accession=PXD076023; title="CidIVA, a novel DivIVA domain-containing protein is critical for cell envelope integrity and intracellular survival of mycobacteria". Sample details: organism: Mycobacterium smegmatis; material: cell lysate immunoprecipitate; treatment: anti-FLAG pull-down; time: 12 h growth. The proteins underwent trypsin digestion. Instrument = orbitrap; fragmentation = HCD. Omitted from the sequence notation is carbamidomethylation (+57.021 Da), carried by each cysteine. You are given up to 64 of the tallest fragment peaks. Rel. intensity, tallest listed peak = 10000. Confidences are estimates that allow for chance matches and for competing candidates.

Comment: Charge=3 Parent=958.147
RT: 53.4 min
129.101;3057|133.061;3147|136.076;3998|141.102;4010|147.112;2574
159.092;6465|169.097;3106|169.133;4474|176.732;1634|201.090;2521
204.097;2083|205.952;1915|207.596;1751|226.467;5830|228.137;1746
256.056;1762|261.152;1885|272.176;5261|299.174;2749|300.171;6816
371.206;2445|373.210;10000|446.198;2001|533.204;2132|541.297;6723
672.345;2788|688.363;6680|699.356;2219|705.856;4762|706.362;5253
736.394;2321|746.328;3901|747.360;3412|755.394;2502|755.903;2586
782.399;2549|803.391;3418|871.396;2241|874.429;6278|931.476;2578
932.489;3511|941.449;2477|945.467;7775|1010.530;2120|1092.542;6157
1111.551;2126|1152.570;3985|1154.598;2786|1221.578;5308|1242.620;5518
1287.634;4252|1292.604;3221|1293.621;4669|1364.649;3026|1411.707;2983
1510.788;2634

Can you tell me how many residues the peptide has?
27 residues in total.

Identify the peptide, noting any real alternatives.
IWAEAGFRPVDPAVAAEFAADFPAPEK [99%]

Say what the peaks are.
ion	m/z
y1	147.11
y3	373.21
y5	541.30
y6	688.36
y7	803.39
y8	874.43
y9	945.47
y10	1092.54
y11	1221.58
y12	1292.60
b2	300.17
b3	371.21
b8	931.48
b11	1242.62
b13^2	705.86
b14^2	755.39
y1-H2O	129.10
b9-H2O	1010.53
b15-NH3^2	782.40
a2	272.18
PA-CO internal	141.10
PA internal	169.10
Imm-W	159.09
b13^2 13C	706.36
b14^2 13C	755.90

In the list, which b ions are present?
b2, b3, b8, b11, b13 and b14.

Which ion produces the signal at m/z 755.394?
m/z 755.394 is b14^2: the first 14 residues (IWAEAGFRPVDPAV), charge 2+.